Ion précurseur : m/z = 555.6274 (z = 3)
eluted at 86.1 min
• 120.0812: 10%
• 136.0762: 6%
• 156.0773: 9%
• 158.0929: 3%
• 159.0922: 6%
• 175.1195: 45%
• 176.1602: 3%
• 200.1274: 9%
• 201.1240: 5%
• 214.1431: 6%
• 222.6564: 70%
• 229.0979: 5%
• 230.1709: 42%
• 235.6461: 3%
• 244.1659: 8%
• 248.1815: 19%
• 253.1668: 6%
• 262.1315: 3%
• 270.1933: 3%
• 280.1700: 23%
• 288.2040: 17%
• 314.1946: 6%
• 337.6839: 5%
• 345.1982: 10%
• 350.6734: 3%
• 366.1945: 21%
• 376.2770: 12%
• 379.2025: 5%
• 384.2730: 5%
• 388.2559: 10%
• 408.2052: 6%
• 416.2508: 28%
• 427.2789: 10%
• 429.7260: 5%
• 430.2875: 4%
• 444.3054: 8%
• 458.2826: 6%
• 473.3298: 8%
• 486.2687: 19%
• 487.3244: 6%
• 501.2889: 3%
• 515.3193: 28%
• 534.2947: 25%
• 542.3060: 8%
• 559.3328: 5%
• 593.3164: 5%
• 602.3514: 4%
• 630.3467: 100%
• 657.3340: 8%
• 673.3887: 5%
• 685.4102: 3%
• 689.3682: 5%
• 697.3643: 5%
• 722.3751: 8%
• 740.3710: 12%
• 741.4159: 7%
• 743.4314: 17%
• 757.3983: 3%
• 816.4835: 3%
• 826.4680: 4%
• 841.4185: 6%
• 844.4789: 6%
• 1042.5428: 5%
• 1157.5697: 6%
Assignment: [TMT6plex]-WVDLTM[Oxidation]DDIRR
Probability correct: 99%
Elemental formula: C69[13C]4H118N19[15N]O22S
Theoretical neutral mass: 1663.8555 Da
Precursor mass error: +2.9 ppm
Explained intensity: 65%
Protein's organism: Mus musculus
Order taken from the database: I9-R10
Annotation: y1 175.1195, y3 444.3054, y3^2 222.6564, y4 559.3328, y4^2 280.1700, y5^2 337.6839, b1 416.2508, b2 515.3193, b3 630.3467, b4 743.4314, b5 844.4789, y1-NH3 158.0929, y2-NH3 314.1946, y3-NH3 427.2789, y3-NH3^2 214.1431, y4-NH3 542.3060, y5-NH3 657.3340, y6-CH4SO 757.3983, b5-H2O 826.4680, b7-CH4SO 1042.5428, b8-CH4SO 1157.5697, a1 388.2559, a2 487.3244, a3 602.3514, a5 816.4835, p-CH4SO^3 534.2947, internal IR 270.1933, W immonium 159.0922, tag ion 230.1709

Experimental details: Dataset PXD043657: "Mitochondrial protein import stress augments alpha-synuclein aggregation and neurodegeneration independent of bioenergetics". Organism of origin: Mus musculus. Sample details: material: spinal cord, Triton X-100 insoluble fraction; extract: 0.5% Triton X-100 insoluble fraction. Proteolytic enzyme: trypsin. Spectrometer: Orbitrap Fusion Lumos.